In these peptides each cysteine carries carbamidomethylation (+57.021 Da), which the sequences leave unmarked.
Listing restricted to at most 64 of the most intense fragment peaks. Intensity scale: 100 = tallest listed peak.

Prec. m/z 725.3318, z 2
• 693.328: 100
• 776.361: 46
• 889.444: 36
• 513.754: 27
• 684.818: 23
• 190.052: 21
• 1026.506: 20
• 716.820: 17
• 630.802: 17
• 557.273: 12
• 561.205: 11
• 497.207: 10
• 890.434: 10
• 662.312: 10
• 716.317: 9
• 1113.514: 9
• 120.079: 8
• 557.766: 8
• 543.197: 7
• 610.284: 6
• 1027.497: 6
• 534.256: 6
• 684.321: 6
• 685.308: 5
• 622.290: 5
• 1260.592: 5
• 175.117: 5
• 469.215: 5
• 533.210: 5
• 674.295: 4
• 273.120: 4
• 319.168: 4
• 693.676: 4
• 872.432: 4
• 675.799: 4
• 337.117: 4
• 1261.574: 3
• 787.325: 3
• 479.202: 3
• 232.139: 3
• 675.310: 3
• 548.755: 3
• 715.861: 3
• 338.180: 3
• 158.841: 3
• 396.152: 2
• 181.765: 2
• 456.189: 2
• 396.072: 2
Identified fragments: {"y1+": 175.117, "y2+": 232.139, "y3+": 319.168, "y5+": 534.256, "y6+": 662.312, "y7+": 776.361, "y8+": 889.444, "y9+": 1026.506, "y9++": 513.754, "y10+": 1113.514, "y10++": 557.273, "y11+": 1260.592, "y11++": 630.802, "b1+": 190.052, "b2+": 337.117, "b4+": 561.205, "b5+": 674.295, "y8-NH3+": 872.432, "y10-NH3++": 548.755, "y11-NH3++": 622.290, "b2-CH4SO+": 273.120, "b4-CH4SO+": 497.207, "b4-H2O+": 543.197, "a3+": 396.152, "a4+": 533.210, "parent-CH4SO++": 693.328, "parent-H2O++": 716.317, "parent-NH3++": 716.820, "internal SHL": 338.180, "Imm-F": 120.079}
Rank 1: [+42.0106]-M[+15.9949]FSHLNQNTSGR
Certainty: 99%
Formula: C59H92N20O21S
Bonds covered: 10 of 11
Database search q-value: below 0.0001
From protein: Nucleoporin NUP35 (npp-19, Q09601)
Location: 1-12
Neutral mass: 1448.649 Da
Order not fixed by the main ion series: N8-T9

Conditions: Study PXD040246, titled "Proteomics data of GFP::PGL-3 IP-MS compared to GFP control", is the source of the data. This one is from Caenorhabditis elegans. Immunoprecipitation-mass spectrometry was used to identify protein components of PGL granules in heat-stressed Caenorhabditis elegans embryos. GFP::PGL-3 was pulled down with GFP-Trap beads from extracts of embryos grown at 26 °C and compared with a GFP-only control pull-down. Protease for the digest: trypsin. Mass spectrometer Orbitrap Exploris 480, fragmentation HCD.